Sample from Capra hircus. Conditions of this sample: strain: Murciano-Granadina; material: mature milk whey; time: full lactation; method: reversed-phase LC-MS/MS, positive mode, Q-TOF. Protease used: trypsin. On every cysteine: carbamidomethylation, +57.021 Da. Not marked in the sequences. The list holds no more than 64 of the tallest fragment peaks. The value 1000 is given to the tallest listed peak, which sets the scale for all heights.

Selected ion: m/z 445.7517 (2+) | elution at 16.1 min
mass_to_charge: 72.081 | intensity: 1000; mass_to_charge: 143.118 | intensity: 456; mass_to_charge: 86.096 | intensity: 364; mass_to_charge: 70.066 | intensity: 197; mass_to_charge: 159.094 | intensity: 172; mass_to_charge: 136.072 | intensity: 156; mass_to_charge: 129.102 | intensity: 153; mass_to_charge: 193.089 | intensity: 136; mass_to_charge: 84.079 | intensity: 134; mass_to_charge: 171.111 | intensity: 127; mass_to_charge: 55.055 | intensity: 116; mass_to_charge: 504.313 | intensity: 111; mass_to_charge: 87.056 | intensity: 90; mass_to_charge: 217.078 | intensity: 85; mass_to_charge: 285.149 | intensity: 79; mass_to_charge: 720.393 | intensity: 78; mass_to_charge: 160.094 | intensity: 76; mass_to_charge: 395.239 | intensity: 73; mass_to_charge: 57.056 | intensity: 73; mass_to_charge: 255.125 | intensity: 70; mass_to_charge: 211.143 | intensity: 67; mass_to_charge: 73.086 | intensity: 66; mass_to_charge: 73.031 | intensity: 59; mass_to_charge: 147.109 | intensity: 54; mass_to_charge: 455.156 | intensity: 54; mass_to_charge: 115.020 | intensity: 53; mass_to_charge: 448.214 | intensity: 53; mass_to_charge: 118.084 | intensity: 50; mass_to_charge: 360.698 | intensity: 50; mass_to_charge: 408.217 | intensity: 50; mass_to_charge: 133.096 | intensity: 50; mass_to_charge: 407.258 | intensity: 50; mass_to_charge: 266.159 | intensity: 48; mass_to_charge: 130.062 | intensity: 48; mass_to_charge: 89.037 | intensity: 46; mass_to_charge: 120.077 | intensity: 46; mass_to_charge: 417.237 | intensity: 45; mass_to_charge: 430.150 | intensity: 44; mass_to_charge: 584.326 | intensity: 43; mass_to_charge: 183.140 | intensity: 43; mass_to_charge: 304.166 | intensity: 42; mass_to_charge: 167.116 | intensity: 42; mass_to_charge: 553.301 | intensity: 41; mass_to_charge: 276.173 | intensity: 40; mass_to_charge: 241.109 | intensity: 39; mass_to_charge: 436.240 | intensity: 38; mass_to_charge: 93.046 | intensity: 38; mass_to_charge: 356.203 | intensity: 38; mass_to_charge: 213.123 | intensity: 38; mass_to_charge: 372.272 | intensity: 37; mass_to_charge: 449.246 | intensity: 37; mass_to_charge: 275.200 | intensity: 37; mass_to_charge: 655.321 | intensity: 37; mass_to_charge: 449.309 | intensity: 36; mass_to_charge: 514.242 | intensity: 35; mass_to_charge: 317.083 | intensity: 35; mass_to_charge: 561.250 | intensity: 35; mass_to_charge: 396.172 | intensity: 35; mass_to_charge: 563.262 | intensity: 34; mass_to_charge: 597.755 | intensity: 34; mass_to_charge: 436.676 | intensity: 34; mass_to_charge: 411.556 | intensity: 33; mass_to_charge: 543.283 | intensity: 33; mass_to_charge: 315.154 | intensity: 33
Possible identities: {"GITDPLFK": "30%"}
Measured neutral mass: 889.489 Da
Fragment ions: y1 +K at 147.109, y3 +LF at 407.258, y4 +P at 504.313, y6 +TD at 720.393, y6(2+) at 360.698, y7(2+) +I at 417.237, b2 +GI at 171.111, y1-H2O at 129.102, a2 at 143.118, Imm-P at 70.066, Imm-K-NH3 at 84.079, Imm-L/I at 86.096, Imm-F at 120.077